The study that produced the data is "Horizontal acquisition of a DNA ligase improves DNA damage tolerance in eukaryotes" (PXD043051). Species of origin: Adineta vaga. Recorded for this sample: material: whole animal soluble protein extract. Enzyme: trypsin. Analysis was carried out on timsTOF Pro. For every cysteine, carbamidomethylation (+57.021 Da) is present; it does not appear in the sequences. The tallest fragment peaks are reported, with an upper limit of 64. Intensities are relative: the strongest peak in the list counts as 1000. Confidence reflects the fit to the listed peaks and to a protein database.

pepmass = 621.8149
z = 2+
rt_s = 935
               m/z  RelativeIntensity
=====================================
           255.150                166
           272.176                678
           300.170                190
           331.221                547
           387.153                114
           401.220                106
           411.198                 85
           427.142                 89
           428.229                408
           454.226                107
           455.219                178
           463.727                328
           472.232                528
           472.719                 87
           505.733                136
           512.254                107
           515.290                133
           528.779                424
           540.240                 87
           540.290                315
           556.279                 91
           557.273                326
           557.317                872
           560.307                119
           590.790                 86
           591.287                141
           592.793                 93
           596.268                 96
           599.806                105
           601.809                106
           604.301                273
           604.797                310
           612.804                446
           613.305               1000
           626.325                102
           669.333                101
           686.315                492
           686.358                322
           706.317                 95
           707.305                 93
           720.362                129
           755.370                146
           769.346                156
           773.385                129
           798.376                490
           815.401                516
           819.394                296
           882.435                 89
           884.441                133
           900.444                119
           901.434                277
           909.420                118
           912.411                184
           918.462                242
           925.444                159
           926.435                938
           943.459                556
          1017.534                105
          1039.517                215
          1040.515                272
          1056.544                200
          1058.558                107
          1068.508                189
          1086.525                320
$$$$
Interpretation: WIQEEPERR (prob. 0.99)
Cleavages seen: 7 of 8
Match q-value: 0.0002
Neutral mass: 1241.615 Da
Termini: one end was not made by the enzyme
Order taken from the database: P6-E7
Interpreted peaks: 331.221 y2, 557.317 y4, 686.358 y5, 815.401 y6, 943.459 y7, 472.232 y7²⁺, 1056.544 y8, 528.779 y8²⁺, 300.170 b2, 428.229 b3, 557.273 b4, 686.315 b5, 912.411 b7, 1068.508 b8, 540.290 y4-NH3, 669.333 y5-NH3, 798.376 y6-NH3, 925.444 y7-H2O, 926.435 y7-NH3, 1039.517 y8-NH3, 411.198 b3-NH3, 540.240 b4-NH3, 272.176 a2, 1040.515 a8, 612.804 precursor-H2O²⁺, 613.305 precursor-NH3²⁺, 387.153 int QEE